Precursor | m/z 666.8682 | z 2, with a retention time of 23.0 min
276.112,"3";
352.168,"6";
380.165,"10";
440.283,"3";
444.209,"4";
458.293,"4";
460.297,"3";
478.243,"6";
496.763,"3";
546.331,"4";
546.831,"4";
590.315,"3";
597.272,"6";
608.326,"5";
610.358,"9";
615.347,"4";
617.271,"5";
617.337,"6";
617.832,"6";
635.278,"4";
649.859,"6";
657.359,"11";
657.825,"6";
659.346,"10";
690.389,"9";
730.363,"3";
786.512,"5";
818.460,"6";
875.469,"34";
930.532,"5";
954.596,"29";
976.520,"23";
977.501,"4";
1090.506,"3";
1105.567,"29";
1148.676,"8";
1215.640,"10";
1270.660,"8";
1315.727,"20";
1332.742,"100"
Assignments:
ion	m/z
y4+	478.243
y6+	690.389
y7+	818.460
y8+	875.469
y9+	976.520
y10+	1105.567
y11++	617.337
y11-H2O+	1215.640
y11-H2O++	608.326
Candidates:
1) VKETGQIVTAMR (confident, 99%)
PTMs: none
Formula: C56H101N17O18S
Calculated mass: 1331.7231 Da
Error: -1.0 ppm
Measured neutral mass: 1331.722 Da
Order not shown by the fragments: I7-V8, T9-R12

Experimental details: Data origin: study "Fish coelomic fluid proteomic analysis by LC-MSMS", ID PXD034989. The protein sample was treated with trypsin for digestion. Spectrometer: timsTOF Pro.